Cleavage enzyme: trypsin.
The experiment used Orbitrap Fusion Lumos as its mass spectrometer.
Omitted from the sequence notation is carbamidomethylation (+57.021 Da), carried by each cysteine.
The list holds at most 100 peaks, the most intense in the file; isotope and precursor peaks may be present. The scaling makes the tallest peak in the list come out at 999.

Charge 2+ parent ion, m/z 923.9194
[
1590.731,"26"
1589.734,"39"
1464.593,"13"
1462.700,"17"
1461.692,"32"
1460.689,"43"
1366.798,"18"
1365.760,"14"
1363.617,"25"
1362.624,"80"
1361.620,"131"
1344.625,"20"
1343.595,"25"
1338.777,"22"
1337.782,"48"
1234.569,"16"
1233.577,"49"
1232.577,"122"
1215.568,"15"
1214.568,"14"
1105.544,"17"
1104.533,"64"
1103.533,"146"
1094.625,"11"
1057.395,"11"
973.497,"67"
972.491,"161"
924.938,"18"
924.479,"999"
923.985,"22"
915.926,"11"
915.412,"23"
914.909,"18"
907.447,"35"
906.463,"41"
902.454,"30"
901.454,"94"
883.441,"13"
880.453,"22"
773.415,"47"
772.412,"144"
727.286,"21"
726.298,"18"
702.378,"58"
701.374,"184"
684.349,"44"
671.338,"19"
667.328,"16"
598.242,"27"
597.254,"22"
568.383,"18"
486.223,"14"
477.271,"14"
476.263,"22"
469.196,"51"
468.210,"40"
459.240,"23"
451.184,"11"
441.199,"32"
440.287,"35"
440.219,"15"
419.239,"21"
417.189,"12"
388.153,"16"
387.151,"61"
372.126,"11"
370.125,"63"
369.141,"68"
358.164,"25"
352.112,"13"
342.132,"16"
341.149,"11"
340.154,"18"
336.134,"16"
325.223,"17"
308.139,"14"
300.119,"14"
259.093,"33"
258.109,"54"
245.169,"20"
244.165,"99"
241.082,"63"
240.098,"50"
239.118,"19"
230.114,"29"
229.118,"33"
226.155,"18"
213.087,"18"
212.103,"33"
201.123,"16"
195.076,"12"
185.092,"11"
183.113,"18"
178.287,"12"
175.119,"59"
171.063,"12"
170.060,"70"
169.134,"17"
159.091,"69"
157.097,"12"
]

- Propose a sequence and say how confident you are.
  {"QEEVEEMAEAPQGPFR": "99%"}

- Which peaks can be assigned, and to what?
  * 175.12 = y1
* 419.24 = y3
* 476.26 = y4
* 701.37 = y6
* 772.41 = y7
* 901.45 = y8
* 972.49 = y9
* 1103.53 = y10
* 1232.58 = y11
* 1361.62 = y12
* 1460.69 = y13
* 1589.73 = y14
* 258.11 = b2
* 387.15 = b3
* 486.22 = b4
* 459.24 = y4-NH3
* 684.35 = y6-NH3
* 883.44 = y8-H2O
* 1214.57 = y11-H2O
* 1343.60 = y12-H2O
* 240.10 = b2-H2O
* 241.08 = b2-NH3
* 369.14 = b3-H2O
* 370.13 = b3-NH3
* 468.21 = b4-H2O
* 469.20 = b4-NH3
* 597.25 = b5-H2O
* 598.24 = b5-NH3
* 726.30 = b6-H2O
* 727.29 = b6-NH3
* 230.11 = a2
* 914.91 = precursor-H2O 2+
* 915.41 = precursor-NH3 2+
* 201.12 = internal EV-CO
* 229.12 = internal EV
* 259.09 = internal EE
* 340.15 = internal EEV-H2O
* 358.16 = internal EEV
* 388.15 = b3 isotope
* 702.38 = y6 isotope
* 773.42 = y7 isotope
* 902.45 = y8 isotope
* 973.50 = y9 isotope
* 1104.53 = y10 isotope
* 1105.54 = y10 2nd isotope
* 1215.57 = y11-H2O isotope
* 1233.58 = y11 isotope
* 1362.62 = y12 isotope
* 1363.62 = y12 2nd isotope
* 1461.69 = y13 isotope
* 1462.70 = y13 2nd isotope
* 1590.73 = y14 isotope

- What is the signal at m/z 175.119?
  That's y1 at m/z 175.119, in other words the last residue (R), charge 1+.

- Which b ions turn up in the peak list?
  b2, b3 and b4.